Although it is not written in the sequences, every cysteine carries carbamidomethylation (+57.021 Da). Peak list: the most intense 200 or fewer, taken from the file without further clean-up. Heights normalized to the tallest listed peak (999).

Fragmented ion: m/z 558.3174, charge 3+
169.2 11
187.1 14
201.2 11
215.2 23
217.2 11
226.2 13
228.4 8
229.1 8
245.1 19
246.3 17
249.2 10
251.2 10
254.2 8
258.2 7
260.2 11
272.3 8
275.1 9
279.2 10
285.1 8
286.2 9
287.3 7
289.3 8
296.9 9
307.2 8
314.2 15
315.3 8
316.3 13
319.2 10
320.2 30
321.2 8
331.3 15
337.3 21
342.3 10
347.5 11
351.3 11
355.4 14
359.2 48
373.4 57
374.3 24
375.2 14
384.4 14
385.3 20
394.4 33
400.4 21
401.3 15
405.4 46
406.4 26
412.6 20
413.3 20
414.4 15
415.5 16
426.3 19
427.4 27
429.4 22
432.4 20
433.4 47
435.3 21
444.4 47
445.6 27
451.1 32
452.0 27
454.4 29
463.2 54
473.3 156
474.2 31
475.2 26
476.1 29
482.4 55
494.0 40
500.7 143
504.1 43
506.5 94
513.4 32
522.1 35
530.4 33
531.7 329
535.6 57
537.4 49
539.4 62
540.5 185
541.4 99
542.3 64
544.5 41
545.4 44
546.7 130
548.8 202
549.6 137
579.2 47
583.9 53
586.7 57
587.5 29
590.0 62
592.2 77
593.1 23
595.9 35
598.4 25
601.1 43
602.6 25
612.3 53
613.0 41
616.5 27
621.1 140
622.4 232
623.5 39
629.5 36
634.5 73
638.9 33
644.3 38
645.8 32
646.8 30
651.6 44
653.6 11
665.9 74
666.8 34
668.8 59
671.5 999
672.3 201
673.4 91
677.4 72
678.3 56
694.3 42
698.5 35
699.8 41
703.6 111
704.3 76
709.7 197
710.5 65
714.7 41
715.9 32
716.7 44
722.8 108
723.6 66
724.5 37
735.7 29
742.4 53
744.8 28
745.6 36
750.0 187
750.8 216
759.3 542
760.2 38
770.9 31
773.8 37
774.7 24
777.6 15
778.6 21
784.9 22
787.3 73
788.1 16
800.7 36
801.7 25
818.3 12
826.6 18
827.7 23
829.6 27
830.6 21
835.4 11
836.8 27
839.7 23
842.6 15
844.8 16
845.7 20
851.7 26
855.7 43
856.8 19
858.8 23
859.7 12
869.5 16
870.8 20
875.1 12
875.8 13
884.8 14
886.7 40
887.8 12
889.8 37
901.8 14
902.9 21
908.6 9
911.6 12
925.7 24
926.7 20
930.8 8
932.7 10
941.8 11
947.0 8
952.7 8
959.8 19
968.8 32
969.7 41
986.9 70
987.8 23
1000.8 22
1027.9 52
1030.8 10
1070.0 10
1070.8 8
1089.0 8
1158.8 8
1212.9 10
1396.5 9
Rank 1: GVYLKPDLNSLNIAR
Match probability: 0.99
PTMs: none; Molecular formula: C75H125N21O22; Calculated monoisotopic mass: 1671.9308 Da; Mass error: -0.3 ppm; Matched intensity: 15%; Backbone bonds with an ion: 6 of 14; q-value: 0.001; Protein match: YlxR domain-containing protein (TS59_0388, A0AAE2EI00); Residues: 50-64
Annotated peaks: 359.2 y3; 473.3 y4; 621.1 y11++; 759.3 y13++; 506.5 y13+++; 320.2 b3; 433.4 b4; 500.7 b9++; 750.0 b14++ or y13-H2O++; 474.2 y4 M+1

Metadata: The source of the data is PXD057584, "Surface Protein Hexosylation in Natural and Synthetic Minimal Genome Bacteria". The study's record names Mycoplasmoides genitalium G37 and Mycoplasma mycoides subsp. capri str. GM12. Sample details: strain: JCVI-Syn3A; material: membrane-enriched cell fraction; genotype: synthetic minimal genome; medium: SP4 medium with 3 mg/mL maltose; time: stationary phase; extract: trypsin/Lys-C digest, C18 cleanup. Proteins were cut into peptides with trypsin. The spectra were recorded on LTQ Orbitrap Velos Pro. MS2 resolution: low (0.5 m/z tolerance).